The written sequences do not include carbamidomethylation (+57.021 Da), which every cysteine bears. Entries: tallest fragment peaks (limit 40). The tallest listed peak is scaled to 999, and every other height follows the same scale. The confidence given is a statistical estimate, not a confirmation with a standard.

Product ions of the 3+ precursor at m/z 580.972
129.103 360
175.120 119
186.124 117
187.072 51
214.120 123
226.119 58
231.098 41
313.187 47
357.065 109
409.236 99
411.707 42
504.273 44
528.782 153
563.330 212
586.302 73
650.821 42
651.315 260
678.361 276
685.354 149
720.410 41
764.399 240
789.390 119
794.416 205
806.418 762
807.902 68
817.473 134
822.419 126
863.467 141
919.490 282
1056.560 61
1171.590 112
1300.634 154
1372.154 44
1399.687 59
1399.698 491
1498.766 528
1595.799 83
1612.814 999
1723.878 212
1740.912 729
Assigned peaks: 175.120: y(1) | 186.124: internal NV-CO | 214.120: internal NV | 226.119: b(2)-NH3 | 313.187: internal NVV | 411.707: b(7)^2+ | 528.782: y(8)^2+ | 563.330: y(4) | 586.302: y(9)^2+ | 650.821: y(10)^2+ | 678.361: y(5) | 685.354: b(6) | 789.390: y(6)-NH3 | 794.416: a(7) | 806.418: y(6) | 822.419: b(7) | 919.490: y(7) | 1056.560: y(8) | 1171.590: y(9) | 1300.634: y(10) | 1399.698: y(11) | 1498.766: y(12) | 1595.799: y(13)-NH3 | 1612.814: y(13) | 1740.912: precursor
Top hit: KNVVEN(+0.98)HIQDFQLR
Assignment confidence: firm, 99%
Calculated monoisotopic mass: 1739.8955 Da; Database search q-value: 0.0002; Observed mass: 1739.894 Da

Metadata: Species listed for the study: Spodoptera frugiperda and Trichoplusia ni. Conditions of this sample: strain: High Five; material: cells; extract: tryptic peptides, high pH reversed-phase prefractionated; method: MaxQuant Andromeda peak list, HCD FTMS. Proteins were cut into peptides with trypsin. Charge deconvolution was applied to those fragments whose charge was readable.